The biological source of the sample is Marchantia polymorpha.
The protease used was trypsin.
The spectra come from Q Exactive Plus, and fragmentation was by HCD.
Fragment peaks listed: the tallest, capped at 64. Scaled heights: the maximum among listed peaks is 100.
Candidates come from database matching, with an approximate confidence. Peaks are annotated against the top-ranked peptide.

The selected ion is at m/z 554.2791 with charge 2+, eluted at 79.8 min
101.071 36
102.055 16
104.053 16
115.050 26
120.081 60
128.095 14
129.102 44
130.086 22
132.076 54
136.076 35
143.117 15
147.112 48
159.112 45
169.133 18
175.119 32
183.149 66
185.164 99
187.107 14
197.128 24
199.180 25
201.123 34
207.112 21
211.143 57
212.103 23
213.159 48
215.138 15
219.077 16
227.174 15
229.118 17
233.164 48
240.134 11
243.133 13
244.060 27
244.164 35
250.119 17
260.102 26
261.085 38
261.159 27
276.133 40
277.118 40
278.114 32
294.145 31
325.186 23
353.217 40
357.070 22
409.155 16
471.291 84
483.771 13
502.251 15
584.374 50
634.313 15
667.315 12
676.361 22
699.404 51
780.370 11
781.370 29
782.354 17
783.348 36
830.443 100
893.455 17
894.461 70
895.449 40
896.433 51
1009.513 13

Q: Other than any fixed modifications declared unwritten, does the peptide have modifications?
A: Yes, it carries oxidation on M3.

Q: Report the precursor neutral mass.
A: Taking the proton mass 1.00728 off the m/z and then multiplying by 2 gives 1106.544 Da.

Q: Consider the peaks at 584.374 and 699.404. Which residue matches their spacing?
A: It works out to 115.030, which fits aspartate (D) (residue mass 115.027).

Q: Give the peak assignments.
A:
147.112	y1+
471.291	y4+
584.374	y5+
699.404	y6+
409.155	b3+
129.102	y1-H2O+
130.086	y1-NH3+
104.053	immonium M
120.081	immonium F

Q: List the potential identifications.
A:
- NFM[Oxidation]DLPNIK (confident)

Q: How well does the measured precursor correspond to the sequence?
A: The error is +0.6 ppm, given a calculated m/z of 554.2788.